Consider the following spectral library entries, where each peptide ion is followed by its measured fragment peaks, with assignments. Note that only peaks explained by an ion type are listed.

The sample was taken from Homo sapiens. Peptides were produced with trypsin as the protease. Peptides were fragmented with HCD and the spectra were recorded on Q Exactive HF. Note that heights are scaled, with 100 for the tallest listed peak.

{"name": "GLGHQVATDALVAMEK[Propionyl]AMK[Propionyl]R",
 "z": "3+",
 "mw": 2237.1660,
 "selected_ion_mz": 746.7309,
 "peaks": {"157.134": [5, "int. AL-28"], "175.091": [6, "int. AM-28"], "175.119": [34, "y1"], "185.129": [5, "int. AL"], "203.086": [5, "int. AM"], "261.091": [5, "int. ME"], "288.121": [5, "int. ATD"], "314.171": [5, "int. EK[Propionyl]"], "342.215": [6, "y2-17"], "359.241": [29, "y2"], "373.223": [6, "y5^2"], "431.214": [5, "b9-18^2"], "440.221": [17, "b9^2"], "445.212": [6, "int. MEK[Propionyl]"], "466.735": [8, "b10-18^2"], "475.739": [37, "b10^2"], "490.282": [40, "y3"], "493.250": [9, "b5"], "503.268": [6, "y7^2"], "516.251": [7, "int. AMEK[Propionyl]"], "523.278": [6, "b11-18^2"], "532.281": [22, "b11^2"], "561.319": [71, "y4"], "581.817": [13, "b12^2"], "592.321": [14, "b6"], "617.335": [5, "b13^2"], "663.357": [16, "b7"], "764.413": [5, "b8"], "856.474": [7, "y6-18"], "874.485": [75, "y6"], "879.435": [19, "b9"], "932.466": [6, "b10-18"], "950.473": [85, "b10"], "1005.526": [85, "y7"], "1035.556": [6, "a11"], "1045.546": [6, "b11-18"], "1058.555": [5, "y8-18"], "1063.557": [78, "b11"], "1076.564": [100, "y8"], "1162.625": [21, "b12"], "1175.634": [30, "y9"], "1233.661": [16, "b13"], "1364.694": [6, "b14"], "1493.745": [5, "b15"]}}
How sure: 0.90